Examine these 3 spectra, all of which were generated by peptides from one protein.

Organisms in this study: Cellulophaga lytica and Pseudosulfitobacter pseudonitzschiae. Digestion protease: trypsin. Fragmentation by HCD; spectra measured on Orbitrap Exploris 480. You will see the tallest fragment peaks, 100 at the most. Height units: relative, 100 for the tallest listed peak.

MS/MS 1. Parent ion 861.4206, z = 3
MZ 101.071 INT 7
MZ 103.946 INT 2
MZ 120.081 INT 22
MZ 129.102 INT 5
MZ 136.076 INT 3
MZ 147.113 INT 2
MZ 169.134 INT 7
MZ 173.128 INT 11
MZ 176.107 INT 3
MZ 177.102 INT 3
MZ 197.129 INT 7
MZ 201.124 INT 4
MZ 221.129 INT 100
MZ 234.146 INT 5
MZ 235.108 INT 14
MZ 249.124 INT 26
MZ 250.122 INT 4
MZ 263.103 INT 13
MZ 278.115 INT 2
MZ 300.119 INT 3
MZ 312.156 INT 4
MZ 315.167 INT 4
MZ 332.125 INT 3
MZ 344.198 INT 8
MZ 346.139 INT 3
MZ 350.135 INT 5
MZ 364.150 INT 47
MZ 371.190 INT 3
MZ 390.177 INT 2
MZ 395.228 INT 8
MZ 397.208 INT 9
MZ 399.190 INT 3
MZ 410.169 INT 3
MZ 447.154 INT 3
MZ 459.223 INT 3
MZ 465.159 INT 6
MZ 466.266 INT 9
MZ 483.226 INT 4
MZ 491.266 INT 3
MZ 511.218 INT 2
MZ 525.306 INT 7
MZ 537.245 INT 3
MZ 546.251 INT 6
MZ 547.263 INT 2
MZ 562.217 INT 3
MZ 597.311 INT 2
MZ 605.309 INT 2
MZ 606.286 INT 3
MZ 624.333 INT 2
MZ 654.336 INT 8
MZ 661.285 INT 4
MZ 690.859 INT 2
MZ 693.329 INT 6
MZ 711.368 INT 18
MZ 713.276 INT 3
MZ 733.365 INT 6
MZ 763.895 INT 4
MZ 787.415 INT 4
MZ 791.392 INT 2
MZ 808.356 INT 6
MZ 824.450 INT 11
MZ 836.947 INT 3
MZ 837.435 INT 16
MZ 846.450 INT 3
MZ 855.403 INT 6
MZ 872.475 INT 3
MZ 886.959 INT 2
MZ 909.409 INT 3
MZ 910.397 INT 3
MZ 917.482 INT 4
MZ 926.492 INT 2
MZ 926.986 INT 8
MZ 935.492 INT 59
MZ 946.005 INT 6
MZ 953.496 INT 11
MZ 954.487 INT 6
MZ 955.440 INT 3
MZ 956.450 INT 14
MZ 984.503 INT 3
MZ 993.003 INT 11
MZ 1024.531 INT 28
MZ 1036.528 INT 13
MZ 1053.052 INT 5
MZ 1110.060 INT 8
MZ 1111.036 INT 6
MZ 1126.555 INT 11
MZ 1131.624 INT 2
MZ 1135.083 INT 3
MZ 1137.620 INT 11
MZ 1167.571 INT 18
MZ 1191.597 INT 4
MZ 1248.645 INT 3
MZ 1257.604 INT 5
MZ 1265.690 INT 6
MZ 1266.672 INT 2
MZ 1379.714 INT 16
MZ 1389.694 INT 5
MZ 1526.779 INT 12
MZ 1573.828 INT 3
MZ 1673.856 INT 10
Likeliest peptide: TFDFSDPVFFNQIAELGEKYSK
Conf.: confident
Assigned peaks: 101.071 (imm Q), 120.081 (imm F), 129.102 (y1-H2O), 136.076 (imm Y), 147.113 (y1), 169.134 (int(PV-CO)), 197.129 (int(PV)), 221.129 (a2), 234.146 (y2), 235.108 (int(FS)), 249.124 (b2), 263.103 (int(FD)), 300.119 (int(SDP)), 312.156 (int(DPV)), 332.125 (int(DFS-H2O)), 344.198 (int(PVF)), 346.139 (b3-H2O), 350.135 (int(DFS)), 364.150 (b3), 371.190 (int(AELG)), 390.177 (int(FNQ)), 397.208 (y3), 399.190 (int(SDPV)), 410.169 (int(FDF)), 459.223 (int(DPVF)), 465.159 (int(DFSD)), 483.226 (a4), 491.266 (int(PVFF)), 511.218 (b4), 525.306 (y4), 537.245 (int(FFNQ)), 605.309 (int(PVFFN)), 624.333 (y11-H2O(2+)), 654.336 (y5), 711.368 (y6), 713.276 (b6), 733.365 (int(PVFFNQ)), 763.895 (y13(2+)), 824.450 (y7), 837.435 (y14(2+)), 855.403 (prec-H2O(3+)), 886.959 (y15(2+)), 909.409 (b8), 926.492 (y16-H2O(2+)), 926.986 (y16-NH3(2+)), 935.492 (y16(2+)), 953.496 (y8), 984.503 (y17-NH3(2+)), 993.003 (y17(2+)), 1024.531 (y9), 1036.528 (y18(2+)), 1110.060 (y19(2+)), 1137.620 (y10), 1167.571 (y20(2+)), 1248.645 (y11-NH3), 1265.690 (y11), 1379.714 (y12), 1526.779 (y13), 1673.856 (y14)
Probable second peptide in the scan: SINYDVFAVALEETLNGNEKISR/3 at m/z 861.44, with 201.124 (b2), 315.167 (b3), 917.482 (y8), 1389.694 (y12), 1573.828 (y14)

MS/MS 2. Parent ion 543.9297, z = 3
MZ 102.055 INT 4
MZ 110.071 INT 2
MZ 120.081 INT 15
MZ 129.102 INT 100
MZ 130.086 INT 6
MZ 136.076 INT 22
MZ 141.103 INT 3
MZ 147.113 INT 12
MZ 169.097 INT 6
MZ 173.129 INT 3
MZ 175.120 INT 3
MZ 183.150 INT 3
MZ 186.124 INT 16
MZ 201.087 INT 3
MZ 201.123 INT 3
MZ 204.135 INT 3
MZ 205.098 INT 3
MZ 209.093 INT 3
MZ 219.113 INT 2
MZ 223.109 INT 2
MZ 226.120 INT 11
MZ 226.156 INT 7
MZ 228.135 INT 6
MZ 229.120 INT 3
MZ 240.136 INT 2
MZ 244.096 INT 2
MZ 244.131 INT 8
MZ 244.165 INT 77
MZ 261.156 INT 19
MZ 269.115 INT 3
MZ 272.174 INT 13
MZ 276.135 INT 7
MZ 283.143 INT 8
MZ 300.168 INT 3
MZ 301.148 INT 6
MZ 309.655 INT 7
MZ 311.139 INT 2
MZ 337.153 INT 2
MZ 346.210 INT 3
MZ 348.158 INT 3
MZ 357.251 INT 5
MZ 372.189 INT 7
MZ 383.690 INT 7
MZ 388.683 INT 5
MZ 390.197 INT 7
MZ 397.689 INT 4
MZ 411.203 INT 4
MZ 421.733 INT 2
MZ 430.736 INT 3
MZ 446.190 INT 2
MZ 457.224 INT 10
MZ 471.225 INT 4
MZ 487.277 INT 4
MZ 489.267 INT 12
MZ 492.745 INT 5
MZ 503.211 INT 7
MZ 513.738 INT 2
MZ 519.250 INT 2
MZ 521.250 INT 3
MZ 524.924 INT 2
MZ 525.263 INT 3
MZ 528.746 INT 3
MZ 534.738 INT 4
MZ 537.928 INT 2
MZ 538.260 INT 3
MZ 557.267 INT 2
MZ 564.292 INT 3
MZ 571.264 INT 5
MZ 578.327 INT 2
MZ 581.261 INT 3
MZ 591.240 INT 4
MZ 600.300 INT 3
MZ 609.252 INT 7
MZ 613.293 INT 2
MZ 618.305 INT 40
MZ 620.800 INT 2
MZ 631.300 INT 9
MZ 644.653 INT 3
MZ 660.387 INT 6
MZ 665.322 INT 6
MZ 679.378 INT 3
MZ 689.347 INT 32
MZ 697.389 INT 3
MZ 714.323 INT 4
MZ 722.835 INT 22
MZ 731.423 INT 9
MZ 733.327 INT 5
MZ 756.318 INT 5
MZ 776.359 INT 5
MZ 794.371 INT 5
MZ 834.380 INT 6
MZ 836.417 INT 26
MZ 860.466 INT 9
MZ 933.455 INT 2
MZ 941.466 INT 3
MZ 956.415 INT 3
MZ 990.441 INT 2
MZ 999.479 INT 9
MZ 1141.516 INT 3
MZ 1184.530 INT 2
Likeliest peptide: GKDSDKYFAEVENK
Conf.: confident
Assigned peaks: 102.055 (imm E), 120.081 (imm F), 129.102 (y1-H2O), 130.086 (y1-NH3), 136.076 (imm Y), 147.113 (y1), 169.097 (b2-NH3), 186.124 (b2), 201.087 (int(AE)), 201.123 (int(EV-CO)), 219.113 (int(FA)), 229.120 (int(EV)), 244.131 (y2-NH3), 261.156 (y2), 283.143 (b3-H2O), 301.148 (b3), 309.655 (y5(2+)), 311.139 (int(YF)), 348.158 (int(FAE)), 372.189 (y3-H2O), 388.683 (b7-H2O(2+)), 390.197 (y3), 397.689 (b7(2+)), 446.190 (int(KDSD)), 471.225 (b8(2+)), 489.267 (y4), 503.211 (b5), 524.924 (y13(3+)), 525.263 (y13(3+) M+1), 537.928 (prec-H2O(3+)), 538.260 (prec-NH3(3+)), 564.292 (y9(2+)), 571.264 (b10(2+)), 600.300 (y5-H2O), 613.293 (b6-H2O), 618.305 (y5), 620.800 (b11(2+)), 631.300 (b6), 665.322 (y11(2+)), 689.347 (y6), 714.323 (y12-NH3(2+)), 722.835 (y12(2+)), 733.327 (b13-H2O(2+)), 776.359 (b7-H2O), 794.371 (b7), 836.417 (y7), 999.479 (y8), 1141.516 (b10)

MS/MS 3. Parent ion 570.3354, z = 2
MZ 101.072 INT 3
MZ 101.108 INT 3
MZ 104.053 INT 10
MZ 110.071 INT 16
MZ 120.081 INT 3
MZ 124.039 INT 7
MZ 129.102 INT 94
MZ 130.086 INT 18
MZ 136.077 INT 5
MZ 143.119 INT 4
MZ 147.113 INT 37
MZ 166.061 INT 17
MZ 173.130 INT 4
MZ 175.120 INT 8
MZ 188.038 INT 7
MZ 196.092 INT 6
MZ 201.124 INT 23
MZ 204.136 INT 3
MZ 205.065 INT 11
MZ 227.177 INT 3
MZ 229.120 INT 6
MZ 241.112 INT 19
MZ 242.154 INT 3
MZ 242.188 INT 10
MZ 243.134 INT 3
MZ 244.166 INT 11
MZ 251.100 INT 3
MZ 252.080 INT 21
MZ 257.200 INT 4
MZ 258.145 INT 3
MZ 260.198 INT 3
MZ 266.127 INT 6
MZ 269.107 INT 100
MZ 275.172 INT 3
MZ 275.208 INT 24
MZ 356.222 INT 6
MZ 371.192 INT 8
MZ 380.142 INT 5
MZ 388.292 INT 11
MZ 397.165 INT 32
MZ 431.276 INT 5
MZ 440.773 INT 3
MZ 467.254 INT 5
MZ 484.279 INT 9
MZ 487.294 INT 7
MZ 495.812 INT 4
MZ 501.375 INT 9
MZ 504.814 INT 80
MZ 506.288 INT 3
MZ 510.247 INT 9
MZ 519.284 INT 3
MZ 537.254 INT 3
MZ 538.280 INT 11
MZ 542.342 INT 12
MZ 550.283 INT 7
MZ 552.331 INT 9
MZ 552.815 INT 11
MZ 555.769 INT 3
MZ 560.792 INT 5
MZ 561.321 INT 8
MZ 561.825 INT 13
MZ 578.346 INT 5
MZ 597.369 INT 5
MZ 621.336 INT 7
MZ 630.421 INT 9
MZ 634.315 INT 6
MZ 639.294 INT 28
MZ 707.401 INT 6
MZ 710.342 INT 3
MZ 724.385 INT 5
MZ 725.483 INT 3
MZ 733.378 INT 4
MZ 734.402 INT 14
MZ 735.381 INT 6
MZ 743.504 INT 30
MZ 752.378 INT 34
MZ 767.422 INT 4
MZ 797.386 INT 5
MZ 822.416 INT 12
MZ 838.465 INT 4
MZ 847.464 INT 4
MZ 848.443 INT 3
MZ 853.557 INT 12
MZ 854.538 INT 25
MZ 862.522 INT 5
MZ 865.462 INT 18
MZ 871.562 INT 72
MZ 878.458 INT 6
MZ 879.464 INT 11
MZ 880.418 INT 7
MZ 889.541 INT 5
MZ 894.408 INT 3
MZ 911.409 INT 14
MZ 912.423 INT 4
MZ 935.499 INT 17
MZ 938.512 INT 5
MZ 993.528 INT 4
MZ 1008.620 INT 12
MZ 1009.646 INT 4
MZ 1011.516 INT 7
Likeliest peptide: MHQLEILKK
Conf.: confident
Assigned peaks: 101.072 (imm Q), 101.108 (imm K), 104.053 (imm M), 110.071 (imm H), 129.102 (y1-H2O), 130.086 (y1-NH3), 147.113 (y1), 227.177 (int(IL)), 241.112 (a2), 242.188 (int(LK)), 243.134 (int(LE)), 257.200 (y2-H2O), 266.127 (int(HQ)), 269.107 (b2), 275.208 (y2), 371.192 (int(QLE)), 380.142 (b3-NH3), 388.292 (y3), 397.165 (b3), 484.279 (int(QLEI)), 495.812 (y8-H2O(2+)), 501.375 (y4), 504.814 (y8(2+)), 510.247 (b4), 561.825 (prec-NH3(2+)), 630.421 (y5), 639.294 (b5), 724.385 (a6), 743.504 (y6), 752.378 (b6), 853.557 (y7-H2O), 854.538 (y7-NH3), 865.462 (b7), 871.562 (y7), 1008.620 (y8)

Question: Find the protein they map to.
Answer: ABC-1 domain-containing protein (Celly_3162, F0RE24, Cellulophaga lytica).

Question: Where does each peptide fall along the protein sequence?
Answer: GKDSDKYFAEVENK (178-191), MHQLEILKK (332-340), TFDFSDPVFFNQIAELGEKYSK (369-390).

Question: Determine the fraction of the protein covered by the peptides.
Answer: The peptides cover 45 of the 436 residues, i.e. 10%.